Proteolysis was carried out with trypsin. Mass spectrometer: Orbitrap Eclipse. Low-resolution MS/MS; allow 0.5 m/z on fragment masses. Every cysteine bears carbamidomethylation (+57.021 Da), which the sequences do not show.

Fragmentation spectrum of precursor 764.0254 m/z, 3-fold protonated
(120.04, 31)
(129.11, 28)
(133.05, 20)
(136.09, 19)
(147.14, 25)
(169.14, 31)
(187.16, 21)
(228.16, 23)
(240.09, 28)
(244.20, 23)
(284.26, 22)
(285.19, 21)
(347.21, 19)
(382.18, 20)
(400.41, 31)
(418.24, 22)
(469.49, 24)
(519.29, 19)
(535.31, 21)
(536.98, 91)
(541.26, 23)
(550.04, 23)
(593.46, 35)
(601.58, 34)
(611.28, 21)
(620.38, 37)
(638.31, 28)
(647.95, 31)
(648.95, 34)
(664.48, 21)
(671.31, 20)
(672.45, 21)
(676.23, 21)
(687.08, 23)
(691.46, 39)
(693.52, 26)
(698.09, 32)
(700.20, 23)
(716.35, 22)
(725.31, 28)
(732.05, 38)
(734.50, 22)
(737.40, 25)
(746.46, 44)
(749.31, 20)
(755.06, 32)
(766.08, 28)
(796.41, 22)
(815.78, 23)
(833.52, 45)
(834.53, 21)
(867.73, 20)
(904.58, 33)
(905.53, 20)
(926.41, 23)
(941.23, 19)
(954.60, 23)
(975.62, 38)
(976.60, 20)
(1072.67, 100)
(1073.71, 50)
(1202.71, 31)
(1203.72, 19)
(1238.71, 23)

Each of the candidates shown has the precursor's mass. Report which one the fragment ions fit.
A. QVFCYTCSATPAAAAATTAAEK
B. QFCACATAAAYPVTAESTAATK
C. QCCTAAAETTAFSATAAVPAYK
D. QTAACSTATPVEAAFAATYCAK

Candidate A. Matched b and y ions by option: 17 for A, 2 for B, 6 for C and 7 for D.

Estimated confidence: strong
Assignments: 147.14 [y1], 347.21 [y3], 418.24 [y4], 519.29 [y5], 620.38 [y6], 691.46 [y7], 833.52 [y9], 904.58 [y10], 975.62 [y11], 536.98 [y12++], 746.46 [y16++], 228.16 [b2], 535.31 [b4], 129.11 [y1-H2O], 737.40 [y16-H2O++], 1072.67 [y12 or b21++], 120.04 [imm. F], 136.09 [imm. Y], 834.53 [y9 13C], 905.53 [y10 13C], 976.60 [y11 13C]